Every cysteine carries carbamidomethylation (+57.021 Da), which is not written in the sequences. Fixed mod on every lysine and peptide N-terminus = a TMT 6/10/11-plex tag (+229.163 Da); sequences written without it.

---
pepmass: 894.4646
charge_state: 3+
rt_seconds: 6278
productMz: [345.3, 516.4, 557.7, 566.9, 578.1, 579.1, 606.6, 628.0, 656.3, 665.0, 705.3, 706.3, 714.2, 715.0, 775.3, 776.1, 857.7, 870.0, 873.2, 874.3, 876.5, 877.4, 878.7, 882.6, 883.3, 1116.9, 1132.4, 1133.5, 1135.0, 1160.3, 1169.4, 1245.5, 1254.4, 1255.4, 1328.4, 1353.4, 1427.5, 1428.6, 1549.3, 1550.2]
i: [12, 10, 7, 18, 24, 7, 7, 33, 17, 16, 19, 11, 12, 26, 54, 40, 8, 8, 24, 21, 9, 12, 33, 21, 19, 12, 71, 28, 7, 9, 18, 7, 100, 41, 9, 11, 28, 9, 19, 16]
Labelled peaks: 345.3 (y3 +GIR); 705.3 (y7); 1254.4 (y12); 628.0 (y12++); 1353.4 (y13 +V); 775.3 (y15++ +PV); 578.1 (b3 +QGY); 516.4 (b8++); 1132.4 (b9 +T); 566.9 (b9++); 1328.4 (b11 +PV); 665.0 (b11++); 1427.5 (b12 +V); 714.2 (b12++); 1169.4 (b21++); 1160.3 (b21-H2O++); 706.3 (y7 isotope); 1133.5 (b9 isotope); 1255.4 (y12 isotope); 1428.6 (b12 isotope)
Ranking: {"QGYPANNGTPVVPTTYSSSVSGIR": "90%"}
Mods: only the fixed ones
Monoisotopic mass: 2680.3659 Da
Precursor error: +2.2 ppm
Matched intensity: 63%
Bond coverage: 7 of 23
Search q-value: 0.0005
Precursor neutral mass: 2680.372 Da

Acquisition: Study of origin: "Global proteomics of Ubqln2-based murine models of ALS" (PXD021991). Species listed for the study: Homo sapiens and Mus musculus. The study asks how loss or mutation of the proteasome shuttle UBQLN2, linked to familial ALS/FTD, changes the proteome of mouse neural tissue. This dataset is one TMT10-plex of hippocampus from Ubqln2 knockout and wild-type littermate male mice. It was split into 12 high-pH reversed-phase fractions, each analysed by SPS-MS3. Recorded for this sample: material: hippocampus; tmt channels: Ubqln2 knockout and wild type littermates mixed; method: TMT10-plex SPS-MS3, Orbitrap Fusion; fraction: 4. Proteins were cut into peptides with trypsin. MS/MS fragmentation: CID. Fragment tolerance: 0.5 m/z.